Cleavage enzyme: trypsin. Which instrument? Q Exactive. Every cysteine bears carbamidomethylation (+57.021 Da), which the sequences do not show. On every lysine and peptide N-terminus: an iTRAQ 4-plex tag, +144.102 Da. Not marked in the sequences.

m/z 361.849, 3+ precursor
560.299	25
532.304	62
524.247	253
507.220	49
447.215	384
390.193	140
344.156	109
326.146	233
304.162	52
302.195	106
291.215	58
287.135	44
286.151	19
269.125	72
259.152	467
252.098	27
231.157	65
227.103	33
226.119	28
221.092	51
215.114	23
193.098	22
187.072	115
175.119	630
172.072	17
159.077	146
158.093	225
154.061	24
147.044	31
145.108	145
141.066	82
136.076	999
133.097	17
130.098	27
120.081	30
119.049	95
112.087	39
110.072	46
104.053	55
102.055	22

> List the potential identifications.
NMGLYGER
Est. probability: 99%

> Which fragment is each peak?
y1 +R = 175.119 | y2 +E = 304.162 | y4 +YG = 524.247 | b1 +N = 259.152 | b2 +M = 390.193 | b3 +G = 447.215 | b4 +L = 560.299 | y1-17 = 158.093 | y2-18 = 286.151 | y2-17 = 287.135 | y3-17 = 344.156 | y4-17 = 507.220 | a1 = 231.157 | a4 = 532.304 | internal GE-28 = 159.077 | internal GE = 187.072 | internal YG-28 = 193.098 | internal YG = 221.092 | imm(E) = 102.055 | imm(M) = 104.053 | imm(R-17) = 112.087 | imm(Y) = 136.076 | cleaved tag = 145.108